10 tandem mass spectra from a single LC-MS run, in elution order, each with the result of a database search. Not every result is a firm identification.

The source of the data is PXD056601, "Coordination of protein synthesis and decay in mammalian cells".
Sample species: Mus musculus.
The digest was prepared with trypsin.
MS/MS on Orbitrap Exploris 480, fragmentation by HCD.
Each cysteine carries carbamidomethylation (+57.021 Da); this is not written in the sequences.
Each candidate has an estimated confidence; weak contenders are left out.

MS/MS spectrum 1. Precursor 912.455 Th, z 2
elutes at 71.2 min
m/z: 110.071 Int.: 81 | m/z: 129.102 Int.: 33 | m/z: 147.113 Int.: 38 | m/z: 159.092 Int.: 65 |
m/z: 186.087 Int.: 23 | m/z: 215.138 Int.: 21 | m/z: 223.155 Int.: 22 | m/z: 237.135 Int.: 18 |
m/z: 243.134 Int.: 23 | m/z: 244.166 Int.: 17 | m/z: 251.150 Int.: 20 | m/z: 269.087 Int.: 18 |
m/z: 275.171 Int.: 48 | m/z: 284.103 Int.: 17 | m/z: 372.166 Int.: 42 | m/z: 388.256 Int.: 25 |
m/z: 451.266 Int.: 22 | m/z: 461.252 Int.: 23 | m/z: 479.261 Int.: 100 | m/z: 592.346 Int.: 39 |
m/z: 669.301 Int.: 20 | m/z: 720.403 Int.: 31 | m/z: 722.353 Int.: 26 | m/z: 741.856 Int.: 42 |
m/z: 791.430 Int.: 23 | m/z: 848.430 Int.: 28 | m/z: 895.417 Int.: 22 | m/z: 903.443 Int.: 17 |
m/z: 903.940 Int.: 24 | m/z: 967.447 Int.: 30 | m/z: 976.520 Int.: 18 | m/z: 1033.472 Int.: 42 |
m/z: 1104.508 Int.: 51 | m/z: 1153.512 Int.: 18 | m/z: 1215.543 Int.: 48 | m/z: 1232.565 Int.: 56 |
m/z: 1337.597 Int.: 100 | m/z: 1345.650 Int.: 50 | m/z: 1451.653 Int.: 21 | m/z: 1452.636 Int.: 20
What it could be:
1) EIVHIQAGQCGNQ(deam)IGAK	0.45
2) EIVHIQAGQCGN(deam)QIGAK	0.45
The peaks do not settle the modification site.
Fragment annotation, taking the likeliest candidate:
ion	m/z
y1	147.113
y3	275.171
y4	388.256
y10	1033.472
y11	1104.508
y12	1232.565
y13	1345.650
y14++	741.856
b2	243.134
b4	479.261
b5	592.346
b6	720.403
b9	976.520
y1-H2O	129.102
y12-NH3	1215.543
b4-H2O	461.252
a2	215.138
a4	451.266
prec-H2O++	903.443
prec-NH3++	903.940
GQ internal	186.087
HI-CO internal	223.155
VH internal	237.135
HI internal	251.150
H immonium	110.071

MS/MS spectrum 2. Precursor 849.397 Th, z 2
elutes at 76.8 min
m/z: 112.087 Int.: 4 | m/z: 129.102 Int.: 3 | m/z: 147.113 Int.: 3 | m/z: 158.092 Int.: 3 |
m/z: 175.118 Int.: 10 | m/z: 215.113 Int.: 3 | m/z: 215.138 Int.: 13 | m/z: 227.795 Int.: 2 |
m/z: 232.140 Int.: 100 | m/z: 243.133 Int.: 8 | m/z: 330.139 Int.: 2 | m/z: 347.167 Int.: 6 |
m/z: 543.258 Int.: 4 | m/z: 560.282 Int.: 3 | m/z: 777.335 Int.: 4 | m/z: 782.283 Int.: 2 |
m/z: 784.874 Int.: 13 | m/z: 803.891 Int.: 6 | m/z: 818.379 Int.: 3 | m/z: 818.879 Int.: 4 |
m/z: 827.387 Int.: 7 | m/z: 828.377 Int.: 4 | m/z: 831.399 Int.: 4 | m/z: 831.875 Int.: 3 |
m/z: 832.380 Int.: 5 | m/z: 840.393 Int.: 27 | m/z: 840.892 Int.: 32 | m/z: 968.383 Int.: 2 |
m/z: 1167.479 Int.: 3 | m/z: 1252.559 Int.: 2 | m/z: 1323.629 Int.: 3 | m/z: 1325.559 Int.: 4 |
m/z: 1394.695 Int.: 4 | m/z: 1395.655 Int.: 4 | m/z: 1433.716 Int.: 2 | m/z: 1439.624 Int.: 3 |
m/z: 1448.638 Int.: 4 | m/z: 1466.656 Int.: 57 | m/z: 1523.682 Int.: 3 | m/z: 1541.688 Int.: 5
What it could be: unassigned

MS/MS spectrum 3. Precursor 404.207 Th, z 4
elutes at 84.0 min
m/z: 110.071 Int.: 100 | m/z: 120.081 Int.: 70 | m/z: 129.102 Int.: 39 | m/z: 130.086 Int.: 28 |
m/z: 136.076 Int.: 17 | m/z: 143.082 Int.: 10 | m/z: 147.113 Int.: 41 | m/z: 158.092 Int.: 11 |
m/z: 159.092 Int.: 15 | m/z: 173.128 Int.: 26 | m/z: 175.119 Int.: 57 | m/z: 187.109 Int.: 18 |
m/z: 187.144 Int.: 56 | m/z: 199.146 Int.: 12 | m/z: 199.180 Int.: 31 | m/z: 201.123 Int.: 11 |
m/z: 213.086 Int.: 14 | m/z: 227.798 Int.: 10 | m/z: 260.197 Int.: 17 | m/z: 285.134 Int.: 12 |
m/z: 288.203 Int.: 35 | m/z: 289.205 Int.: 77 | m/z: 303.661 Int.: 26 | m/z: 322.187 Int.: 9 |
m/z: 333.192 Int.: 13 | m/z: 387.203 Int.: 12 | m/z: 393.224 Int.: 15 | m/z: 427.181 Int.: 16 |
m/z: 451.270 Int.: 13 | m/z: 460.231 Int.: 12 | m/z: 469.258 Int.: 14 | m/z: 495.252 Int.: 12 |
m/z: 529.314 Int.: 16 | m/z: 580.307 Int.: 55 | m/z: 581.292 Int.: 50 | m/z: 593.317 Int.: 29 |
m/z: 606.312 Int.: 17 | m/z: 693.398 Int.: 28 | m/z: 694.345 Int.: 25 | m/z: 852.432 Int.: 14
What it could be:
1) VPDVDVHGPDWHLK	0.90
Fragment annotation:
ion	m/z
y1	147.113
y2	260.197
y7	852.432
y8++	495.252
y1-H2O	129.102
y1-NH3	130.086
PDVD internal	427.181
H immonium	110.071
W immonium	159.092

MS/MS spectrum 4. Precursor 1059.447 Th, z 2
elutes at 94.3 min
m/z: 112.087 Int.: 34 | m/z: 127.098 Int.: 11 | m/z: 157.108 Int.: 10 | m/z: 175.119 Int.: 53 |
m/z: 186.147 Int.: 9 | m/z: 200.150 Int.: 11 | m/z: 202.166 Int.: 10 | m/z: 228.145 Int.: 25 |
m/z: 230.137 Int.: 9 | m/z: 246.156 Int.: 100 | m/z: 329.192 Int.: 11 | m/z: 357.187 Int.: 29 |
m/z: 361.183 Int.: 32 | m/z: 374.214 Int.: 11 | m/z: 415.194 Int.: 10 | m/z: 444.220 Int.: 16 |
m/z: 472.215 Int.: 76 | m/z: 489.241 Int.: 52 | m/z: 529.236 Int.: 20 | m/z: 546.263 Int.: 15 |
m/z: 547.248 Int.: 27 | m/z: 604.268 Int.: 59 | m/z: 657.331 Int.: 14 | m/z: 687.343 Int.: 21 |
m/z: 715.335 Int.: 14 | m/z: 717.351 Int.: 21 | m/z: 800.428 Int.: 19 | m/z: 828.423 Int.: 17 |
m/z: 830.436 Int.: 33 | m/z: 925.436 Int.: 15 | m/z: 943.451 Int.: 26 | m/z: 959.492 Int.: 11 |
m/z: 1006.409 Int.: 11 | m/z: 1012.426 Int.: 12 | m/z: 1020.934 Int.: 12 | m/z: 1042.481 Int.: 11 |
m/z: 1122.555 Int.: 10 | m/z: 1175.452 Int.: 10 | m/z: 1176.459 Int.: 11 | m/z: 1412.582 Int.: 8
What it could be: no confident match

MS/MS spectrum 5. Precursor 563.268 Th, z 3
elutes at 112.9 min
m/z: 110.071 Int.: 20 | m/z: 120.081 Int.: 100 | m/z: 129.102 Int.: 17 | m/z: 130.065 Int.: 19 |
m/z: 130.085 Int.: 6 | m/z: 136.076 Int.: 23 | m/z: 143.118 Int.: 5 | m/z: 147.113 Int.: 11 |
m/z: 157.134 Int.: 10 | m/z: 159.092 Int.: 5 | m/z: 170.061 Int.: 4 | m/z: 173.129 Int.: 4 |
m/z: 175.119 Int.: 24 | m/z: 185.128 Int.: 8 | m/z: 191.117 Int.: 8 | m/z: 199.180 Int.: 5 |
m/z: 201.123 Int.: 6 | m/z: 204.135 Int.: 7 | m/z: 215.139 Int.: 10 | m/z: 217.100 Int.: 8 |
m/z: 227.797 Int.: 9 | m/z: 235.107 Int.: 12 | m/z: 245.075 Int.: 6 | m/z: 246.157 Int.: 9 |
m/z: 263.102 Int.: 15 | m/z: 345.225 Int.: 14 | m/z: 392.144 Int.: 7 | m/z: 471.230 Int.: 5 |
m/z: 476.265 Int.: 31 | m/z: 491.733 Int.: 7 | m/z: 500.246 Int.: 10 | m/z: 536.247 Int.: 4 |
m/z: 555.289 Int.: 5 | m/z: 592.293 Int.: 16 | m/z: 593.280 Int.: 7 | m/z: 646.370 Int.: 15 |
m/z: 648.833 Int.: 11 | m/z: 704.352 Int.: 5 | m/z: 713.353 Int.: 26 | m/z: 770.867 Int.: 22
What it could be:
1) FDEILEASDGIMVAR and a sodium ion in place of a proton (+21.982 Da), position not fixed by the fragments	0.90
Fragment annotation:
ion	m/z
y1	175.119
y2	246.157
y3	345.225
y4	476.265
y6	646.370
y11++	592.293
y12++	648.833
y13++	713.353
y14++	770.867
b2	263.102
b3	392.144
y13-H2O++	704.352
a2	235.107
DE internal	245.075
F immonium	120.081

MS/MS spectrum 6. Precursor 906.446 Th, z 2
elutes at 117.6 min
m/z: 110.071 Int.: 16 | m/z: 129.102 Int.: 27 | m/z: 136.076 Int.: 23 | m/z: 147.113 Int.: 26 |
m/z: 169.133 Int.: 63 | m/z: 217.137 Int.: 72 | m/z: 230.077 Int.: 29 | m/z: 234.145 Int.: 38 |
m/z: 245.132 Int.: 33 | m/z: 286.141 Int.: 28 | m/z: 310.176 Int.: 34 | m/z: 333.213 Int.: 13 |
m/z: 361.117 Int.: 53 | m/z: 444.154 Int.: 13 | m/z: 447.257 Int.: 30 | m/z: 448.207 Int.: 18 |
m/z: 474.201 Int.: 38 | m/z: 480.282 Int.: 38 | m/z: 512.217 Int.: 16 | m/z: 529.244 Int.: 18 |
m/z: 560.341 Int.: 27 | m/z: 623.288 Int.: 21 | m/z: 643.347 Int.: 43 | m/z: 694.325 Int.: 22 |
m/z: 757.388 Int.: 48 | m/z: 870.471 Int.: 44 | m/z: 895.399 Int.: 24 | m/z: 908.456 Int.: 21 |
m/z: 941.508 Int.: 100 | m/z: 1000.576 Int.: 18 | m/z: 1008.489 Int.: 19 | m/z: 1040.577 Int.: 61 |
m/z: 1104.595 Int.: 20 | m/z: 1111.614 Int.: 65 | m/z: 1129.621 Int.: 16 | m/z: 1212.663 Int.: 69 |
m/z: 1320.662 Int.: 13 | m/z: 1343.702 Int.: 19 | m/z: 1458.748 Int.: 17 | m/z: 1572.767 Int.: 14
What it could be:
1) AGHQSAAASNLSGLSLQEA	0.60
Fragment annotation:
ion	m/z
b7	623.288
b8	694.325
b10	895.399
b10++	448.207
b11	1008.489
H immonium	110.071

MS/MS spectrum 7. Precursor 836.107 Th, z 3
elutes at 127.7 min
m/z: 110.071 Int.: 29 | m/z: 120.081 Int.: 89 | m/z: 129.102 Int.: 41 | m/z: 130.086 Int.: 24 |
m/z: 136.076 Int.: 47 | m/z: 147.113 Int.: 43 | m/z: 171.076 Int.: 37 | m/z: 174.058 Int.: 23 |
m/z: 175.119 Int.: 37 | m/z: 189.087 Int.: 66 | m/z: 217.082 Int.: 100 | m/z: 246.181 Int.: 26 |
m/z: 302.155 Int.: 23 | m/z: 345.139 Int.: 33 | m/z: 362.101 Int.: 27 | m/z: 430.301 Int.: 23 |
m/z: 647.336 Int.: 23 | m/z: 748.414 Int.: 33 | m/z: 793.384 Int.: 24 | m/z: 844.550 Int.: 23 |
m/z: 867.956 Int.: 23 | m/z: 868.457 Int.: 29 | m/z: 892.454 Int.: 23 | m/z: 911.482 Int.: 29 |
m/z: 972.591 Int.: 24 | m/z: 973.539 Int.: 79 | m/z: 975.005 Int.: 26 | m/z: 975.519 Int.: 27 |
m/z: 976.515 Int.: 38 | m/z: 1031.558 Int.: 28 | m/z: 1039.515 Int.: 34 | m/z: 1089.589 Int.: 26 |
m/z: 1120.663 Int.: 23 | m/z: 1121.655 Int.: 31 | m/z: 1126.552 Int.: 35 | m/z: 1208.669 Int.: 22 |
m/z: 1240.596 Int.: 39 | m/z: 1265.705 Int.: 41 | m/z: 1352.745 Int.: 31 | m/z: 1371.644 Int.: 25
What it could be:
1) TDQVIQSLIALVNDPEPEHPLR with a sodium ion in place of a proton (+21.982 Da); the site is not settled	0.40
Fragment annotation:
ion	m/z
y1	175.119
y6	748.414
y15++	867.956
y16++	911.482
y17++	975.519
b2	217.082
b3	345.139
b8-NH3	868.457
a2	189.087
H immonium	110.071

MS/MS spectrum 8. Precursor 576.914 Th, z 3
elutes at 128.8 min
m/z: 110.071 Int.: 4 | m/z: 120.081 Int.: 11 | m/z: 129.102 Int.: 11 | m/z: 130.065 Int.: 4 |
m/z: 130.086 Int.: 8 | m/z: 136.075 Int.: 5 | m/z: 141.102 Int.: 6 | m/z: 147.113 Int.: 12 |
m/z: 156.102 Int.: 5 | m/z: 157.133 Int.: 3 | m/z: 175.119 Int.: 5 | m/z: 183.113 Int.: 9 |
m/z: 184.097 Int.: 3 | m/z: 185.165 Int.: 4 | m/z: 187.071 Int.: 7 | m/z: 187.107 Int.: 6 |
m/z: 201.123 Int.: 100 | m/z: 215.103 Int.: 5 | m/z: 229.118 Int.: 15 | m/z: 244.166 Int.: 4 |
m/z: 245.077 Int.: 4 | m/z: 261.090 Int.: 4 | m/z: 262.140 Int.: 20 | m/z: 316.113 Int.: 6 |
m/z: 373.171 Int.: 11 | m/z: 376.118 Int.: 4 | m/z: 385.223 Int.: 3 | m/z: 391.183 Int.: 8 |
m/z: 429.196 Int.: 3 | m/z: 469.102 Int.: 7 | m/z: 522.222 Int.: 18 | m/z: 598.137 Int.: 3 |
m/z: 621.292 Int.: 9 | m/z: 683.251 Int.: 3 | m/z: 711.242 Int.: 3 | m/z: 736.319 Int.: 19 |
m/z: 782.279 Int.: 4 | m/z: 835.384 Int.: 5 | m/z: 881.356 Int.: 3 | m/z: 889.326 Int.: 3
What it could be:
1) DLADELALVDVMEDK with an iron(III) ion in place of three protons (+52.911 Da) (unlocalised)	0.90
Fragment annotation:
ion	m/z
y1	147.113
y2	262.140
y3	391.183
y4	522.222
y5	621.292
y6	736.319
y7	835.384
b2	229.118
y1-H2O	129.102
y1-NH3	130.086
y3-H2O	373.171
a2	201.123
VD-CO internal	187.107
VD internal	215.103
ED internal	245.077
ME internal	261.090
MED internal	376.118

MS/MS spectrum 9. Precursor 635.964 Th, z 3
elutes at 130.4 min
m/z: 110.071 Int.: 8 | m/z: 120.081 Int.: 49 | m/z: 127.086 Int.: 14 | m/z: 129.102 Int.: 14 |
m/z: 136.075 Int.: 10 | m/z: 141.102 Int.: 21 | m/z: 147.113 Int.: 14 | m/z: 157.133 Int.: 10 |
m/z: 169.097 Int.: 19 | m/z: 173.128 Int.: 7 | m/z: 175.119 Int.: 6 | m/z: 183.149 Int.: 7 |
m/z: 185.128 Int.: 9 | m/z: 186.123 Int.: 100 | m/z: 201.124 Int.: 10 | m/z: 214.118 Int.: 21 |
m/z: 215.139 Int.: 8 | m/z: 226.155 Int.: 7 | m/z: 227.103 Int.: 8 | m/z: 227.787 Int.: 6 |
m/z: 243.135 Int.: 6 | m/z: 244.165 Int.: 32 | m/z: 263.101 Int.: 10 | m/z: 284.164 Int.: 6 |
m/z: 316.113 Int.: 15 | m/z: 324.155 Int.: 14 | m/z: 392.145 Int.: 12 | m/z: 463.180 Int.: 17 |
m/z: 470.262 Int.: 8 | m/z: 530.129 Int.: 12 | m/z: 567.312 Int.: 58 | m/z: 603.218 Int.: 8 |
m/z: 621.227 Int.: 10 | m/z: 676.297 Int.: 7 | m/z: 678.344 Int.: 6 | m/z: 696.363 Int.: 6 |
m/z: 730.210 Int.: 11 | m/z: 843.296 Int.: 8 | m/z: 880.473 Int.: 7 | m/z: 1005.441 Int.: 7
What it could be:
1) NVFDEAILAALEPPEPK with an iron(III) ion in place of three protons (+52.911 Da); the site is not settled	0.40
Fragment annotation:
ion	m/z
y1	147.113
y2	244.165
y4	470.262
y5	567.312
y5++	284.164
y6	696.363
y8	880.473
b2	214.118
y1-H2O	129.102
y2-H2O	226.155
y6-H2O	678.344
a2	186.123
AI-CO internal	157.133
AI internal	185.128
LE-CO internal	215.139
EP internal	227.103
LE internal	243.135
EPP internal	324.155
F immonium	120.081

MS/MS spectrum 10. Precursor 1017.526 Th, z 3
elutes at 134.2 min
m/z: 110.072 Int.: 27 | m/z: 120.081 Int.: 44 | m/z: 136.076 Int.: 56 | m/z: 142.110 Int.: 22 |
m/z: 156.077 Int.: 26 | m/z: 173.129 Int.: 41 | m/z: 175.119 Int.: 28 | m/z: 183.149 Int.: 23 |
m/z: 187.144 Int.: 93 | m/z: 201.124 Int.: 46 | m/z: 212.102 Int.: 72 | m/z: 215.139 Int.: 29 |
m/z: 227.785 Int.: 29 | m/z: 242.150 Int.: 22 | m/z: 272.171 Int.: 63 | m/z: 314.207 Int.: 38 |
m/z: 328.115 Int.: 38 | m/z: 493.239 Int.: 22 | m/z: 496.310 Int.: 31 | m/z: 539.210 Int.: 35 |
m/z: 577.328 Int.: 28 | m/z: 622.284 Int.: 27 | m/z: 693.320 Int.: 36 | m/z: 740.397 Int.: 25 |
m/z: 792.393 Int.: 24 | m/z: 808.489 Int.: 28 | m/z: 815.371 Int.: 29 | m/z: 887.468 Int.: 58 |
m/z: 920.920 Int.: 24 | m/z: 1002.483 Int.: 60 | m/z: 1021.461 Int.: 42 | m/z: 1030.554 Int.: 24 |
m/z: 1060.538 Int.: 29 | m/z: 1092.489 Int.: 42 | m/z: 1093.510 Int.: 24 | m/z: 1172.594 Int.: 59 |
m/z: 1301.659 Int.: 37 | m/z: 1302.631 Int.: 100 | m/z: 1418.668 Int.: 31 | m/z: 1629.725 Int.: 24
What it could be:
1) TVLLSIQALLSAPNPDDPLANDVAEQW(diox)K	0.40
Fragment annotation:
ion	m/z
y3	493.239
y4	622.284
y5	693.320
y6	792.393
y8	1021.461
y9	1092.489
y11	1302.631
y14	1629.725
y14++	815.371
y16++	920.920
b2	201.124
b3	314.207
b5-H2O	496.310
b8-H2O	808.489
a2	173.129
PDD internal	328.115
PNPDD internal	539.210